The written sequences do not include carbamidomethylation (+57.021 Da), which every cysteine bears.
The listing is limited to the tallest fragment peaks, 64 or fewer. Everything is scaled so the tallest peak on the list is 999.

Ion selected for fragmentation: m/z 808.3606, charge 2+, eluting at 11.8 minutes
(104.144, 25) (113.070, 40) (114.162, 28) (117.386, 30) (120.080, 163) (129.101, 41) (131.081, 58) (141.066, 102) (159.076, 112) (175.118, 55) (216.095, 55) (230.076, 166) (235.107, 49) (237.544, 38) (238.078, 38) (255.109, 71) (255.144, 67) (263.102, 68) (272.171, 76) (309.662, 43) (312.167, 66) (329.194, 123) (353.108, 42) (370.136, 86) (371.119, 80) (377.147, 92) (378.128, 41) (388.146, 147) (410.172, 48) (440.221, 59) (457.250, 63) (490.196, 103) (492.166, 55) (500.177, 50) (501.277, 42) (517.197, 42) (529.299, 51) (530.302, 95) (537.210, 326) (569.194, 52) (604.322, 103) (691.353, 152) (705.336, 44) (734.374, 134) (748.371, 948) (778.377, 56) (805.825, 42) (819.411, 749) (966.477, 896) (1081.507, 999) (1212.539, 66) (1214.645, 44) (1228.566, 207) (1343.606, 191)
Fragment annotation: 1081.507 is y10 | 748.371 is y7 | 966.477 is y9 | 819.411 is y8 | 1228.566 is y11 | 1343.606 is y12 | 230.076 is internal ND | 120.080 is Imm-F | 691.353 is y6 | 388.146 is b4 | 329.194 is y3 | 159.076 is b2 | 604.322 is y5 | 141.066 is b2-H2O | 377.147 is internal NDF | 370.136 is b4-H2O | 371.119 is b4-NH3 | 272.171 is y2 | 255.109 is b3-H2O | 263.102 is internal DF | 255.144 is y2-NH3 | 312.167 is y3-NH3 | 457.250 is y4 | 440.221 is y4-NH3 | 131.081 is a2 | 175.118 is y1 | 216.095 is internal AGS | 235.107 is internal SF | 410.172 is internal FDF | 517.197 is b5-H2O | 378.128 is internal DFD
Candidate peptides:
* SANDFDFAGSFQGPR (99%)
Elemental formula: C71H98N20O24 | Calculated mass: 1614.7063 Da | Precursor mass error: +0.2 ppm | Share of listed intensity explained: 80% | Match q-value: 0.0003 | Order taken from the database: S1-A2

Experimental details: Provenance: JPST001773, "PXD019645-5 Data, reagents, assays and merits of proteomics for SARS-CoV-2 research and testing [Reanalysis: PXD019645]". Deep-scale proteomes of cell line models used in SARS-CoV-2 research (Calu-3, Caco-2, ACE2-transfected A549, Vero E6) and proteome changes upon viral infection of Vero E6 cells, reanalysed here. The digesting enzyme was trypsin. MS/MS acquired on Orbitrap Fusion Lumos.